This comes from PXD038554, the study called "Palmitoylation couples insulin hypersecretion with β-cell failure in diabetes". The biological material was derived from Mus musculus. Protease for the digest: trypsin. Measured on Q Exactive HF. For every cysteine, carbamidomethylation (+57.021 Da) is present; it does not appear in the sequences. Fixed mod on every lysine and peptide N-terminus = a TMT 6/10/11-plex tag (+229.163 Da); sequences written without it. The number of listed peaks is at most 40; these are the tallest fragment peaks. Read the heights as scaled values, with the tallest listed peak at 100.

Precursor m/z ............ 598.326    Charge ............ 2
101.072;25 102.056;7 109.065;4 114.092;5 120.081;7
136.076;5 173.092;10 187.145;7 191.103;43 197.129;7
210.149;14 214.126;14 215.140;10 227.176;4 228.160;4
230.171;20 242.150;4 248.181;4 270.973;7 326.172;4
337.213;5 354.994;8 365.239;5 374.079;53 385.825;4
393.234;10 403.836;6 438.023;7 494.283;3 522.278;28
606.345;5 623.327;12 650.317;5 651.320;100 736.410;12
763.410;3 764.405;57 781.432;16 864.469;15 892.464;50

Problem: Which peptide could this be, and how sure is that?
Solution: YEELQITA
Confidence: 99%

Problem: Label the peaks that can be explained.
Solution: 191.10 [y2], 393.23 [b1], 522.28 [b2], 651.32 [b3], 764.41 [b4], 892.46 [b5], 173.09 [y2-H2O], 365.24 [a1], 494.28 [a2], 623.33 [a3], 736.41 [a4], 864.47 [a5], 187.15 [internal IT-CO], 197.13 [internal IT-H2O], 215.14 [internal IT], 242.15 [internal LQ], 101.07 [immonium Q], 102.06 [immonium E], 136.08 [immonium Y], 230.17 [cleaved tag]